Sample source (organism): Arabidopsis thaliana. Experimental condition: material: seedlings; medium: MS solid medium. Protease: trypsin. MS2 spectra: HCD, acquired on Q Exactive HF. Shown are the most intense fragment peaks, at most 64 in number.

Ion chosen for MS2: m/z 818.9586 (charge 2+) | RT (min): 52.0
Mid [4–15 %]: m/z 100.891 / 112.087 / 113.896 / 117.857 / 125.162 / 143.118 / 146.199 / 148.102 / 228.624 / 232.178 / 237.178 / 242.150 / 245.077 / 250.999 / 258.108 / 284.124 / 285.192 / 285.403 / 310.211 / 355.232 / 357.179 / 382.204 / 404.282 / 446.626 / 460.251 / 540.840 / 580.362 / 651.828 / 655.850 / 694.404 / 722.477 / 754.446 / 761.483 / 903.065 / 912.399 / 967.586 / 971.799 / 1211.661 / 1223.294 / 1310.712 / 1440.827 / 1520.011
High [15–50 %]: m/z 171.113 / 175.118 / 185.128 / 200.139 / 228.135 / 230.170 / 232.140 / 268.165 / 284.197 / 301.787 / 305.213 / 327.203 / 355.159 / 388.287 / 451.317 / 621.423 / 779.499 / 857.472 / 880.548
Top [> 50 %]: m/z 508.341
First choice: GILAADESTGTIGK(tmtpro)
Est. probability: 99%
Modifications: a TMTpro tag on K14 | Chemical formula: C64[13C]7H122N16[15N]2O25 | Calculated monoisotopic mass: 1635.9004 Da | Precursor mass error: +1.4 ppm | Matched intensity: 40% | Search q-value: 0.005 | Precursor neutral mass: 1635.903 Da | Order not fixed by the main ion series: G1-I2, D6-E7
Peak annotations: 508.341 is y2, 451.317 is y1, 284.197 is b3, 621.423 is y3, 779.499 is y5, 171.113 is b2, 305.213 is tag ion, 880.548 is y6, 143.118 is a2, 761.483 is y5-H2O, 722.477 is y4, 258.108 is internal-AAD, 967.586 is y7, 355.232 is b4, 1211.661 is y9